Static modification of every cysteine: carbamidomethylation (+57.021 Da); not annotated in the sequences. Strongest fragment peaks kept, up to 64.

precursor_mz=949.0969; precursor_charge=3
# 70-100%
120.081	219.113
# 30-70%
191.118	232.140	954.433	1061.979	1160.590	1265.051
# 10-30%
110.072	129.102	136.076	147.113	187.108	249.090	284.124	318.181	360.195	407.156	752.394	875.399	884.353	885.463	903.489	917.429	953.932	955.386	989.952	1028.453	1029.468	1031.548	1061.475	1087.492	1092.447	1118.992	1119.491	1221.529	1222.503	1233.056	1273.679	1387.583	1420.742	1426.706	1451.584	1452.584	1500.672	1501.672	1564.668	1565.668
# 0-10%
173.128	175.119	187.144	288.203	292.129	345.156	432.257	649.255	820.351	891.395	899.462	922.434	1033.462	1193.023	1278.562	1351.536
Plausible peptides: {"AFVSGFDGSAGTAIITEEHAAM(+15.99)W(+31.99)TDGR": "85%"}
Modifications: oxidation on M22 and dioxidation on W23
Theoretical neutral mass: 2844.2661 Da
Precursor error: +1.0 ppm
Share of listed intensity explained: 53%
Cleavages seen: 12 of 26
Protein match: Xaa-Pro aminopeptidase 1 (XPNPEP1, Q9NQW7)
Protein positions: 51-77
Precursor neutral mass: 2844.269 Da
Residues whose order the peaks leave open: A1-F2, S4-F6, G8-A10, G11-I14, T16-E18, A21-D25
Matched peaks:
ion	m/z
immonium H	110.072
immonium F	120.081
y1	175.119
a2	191.118
b2	219.113
y2	232.140
int(SGF)	292.129
b3	318.181
int(SGFD)	407.156
y5-NH3	649.255
y7	884.353
y8-CH4SO	891.395
y17 2+	953.932
y8	955.386
y9-CH4SO	1028.453
y20 2+	1061.475
y20 2+ isotope	1061.979
y9	1092.447
y21 2+	1118.992
y21 2+ isotope	1119.491
y12-CH4SO	1387.583
y12	1451.584
y12 isotope	1452.584
y13-CH4SO	1500.672
y13-CH4SO isotope	1501.672
y13	1564.668
y13 isotope	1565.668

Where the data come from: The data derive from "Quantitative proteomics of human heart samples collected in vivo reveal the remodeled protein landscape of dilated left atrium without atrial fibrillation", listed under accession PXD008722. Organism: Homo sapiens. The sample: material: right atrium biopsy; clinical group: mitral valve regurgitation; fraction: 9. Digestion was done with trypsin. Instrument: Q Exactive, HCD.